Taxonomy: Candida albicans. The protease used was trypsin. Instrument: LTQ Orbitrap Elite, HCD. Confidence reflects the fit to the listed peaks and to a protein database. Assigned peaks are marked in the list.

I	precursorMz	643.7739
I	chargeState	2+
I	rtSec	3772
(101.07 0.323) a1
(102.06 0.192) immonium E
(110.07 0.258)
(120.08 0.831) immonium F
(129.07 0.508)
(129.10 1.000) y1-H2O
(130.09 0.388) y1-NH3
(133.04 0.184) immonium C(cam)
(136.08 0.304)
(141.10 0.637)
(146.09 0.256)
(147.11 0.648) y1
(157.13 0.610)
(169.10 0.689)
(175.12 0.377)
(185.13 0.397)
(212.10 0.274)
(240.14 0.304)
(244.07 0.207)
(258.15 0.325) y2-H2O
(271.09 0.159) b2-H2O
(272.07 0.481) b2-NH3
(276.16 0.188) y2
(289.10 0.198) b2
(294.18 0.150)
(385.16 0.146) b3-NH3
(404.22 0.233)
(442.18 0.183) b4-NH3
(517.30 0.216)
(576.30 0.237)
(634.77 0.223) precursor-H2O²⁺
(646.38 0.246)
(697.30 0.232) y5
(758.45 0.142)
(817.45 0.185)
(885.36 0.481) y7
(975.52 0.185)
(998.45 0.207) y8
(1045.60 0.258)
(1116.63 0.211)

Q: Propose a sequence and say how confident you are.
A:
#1 QC(cam)LGMC(cam)NFEK - very strong, 99%

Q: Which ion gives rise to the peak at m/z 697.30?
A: The ion observed at m/z 697.30 is y5. It represents the last 5 residues (CNFEK), charge 1+.

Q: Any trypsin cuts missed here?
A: No missed cleavages.